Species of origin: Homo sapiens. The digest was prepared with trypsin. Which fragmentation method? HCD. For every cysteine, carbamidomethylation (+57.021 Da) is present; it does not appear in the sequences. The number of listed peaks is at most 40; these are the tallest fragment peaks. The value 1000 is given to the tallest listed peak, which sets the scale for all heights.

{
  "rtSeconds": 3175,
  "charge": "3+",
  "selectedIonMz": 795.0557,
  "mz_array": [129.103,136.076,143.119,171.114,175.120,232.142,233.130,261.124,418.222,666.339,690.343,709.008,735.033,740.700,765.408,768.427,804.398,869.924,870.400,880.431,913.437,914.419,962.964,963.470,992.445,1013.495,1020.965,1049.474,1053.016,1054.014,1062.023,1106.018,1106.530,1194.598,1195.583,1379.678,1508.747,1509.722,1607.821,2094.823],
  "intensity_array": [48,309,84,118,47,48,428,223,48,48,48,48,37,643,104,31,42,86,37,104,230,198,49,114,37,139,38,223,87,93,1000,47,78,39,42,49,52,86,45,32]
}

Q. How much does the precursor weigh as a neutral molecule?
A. 2382.145 Da, i.e. (m/z − 1.00728) × 3.

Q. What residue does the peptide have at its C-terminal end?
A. Arginine, written R.

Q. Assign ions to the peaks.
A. 175.120 (y1) | 232.142 (y2) | 418.222 (y3) | 666.339 (y5) | 765.408 (y6) | 880.431 (y7) | 1194.598 (y10) | 1379.678 (y12) | 690.343 (y12++) | 804.398 (y14++) | 869.924 (y15++) | 913.437 (y16++) | 962.964 (y17++) | 1013.495 (y18++) | 1062.023 (y19++) | 740.700 (y20+++) | 261.124 (b2) | 1053.016 (y19-H2O++) | 233.130 (a2) | 136.076 (imm Y)

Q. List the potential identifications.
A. YPPTVSMVEGQGEKN[Deamidated]VTFWGR, probability 0.99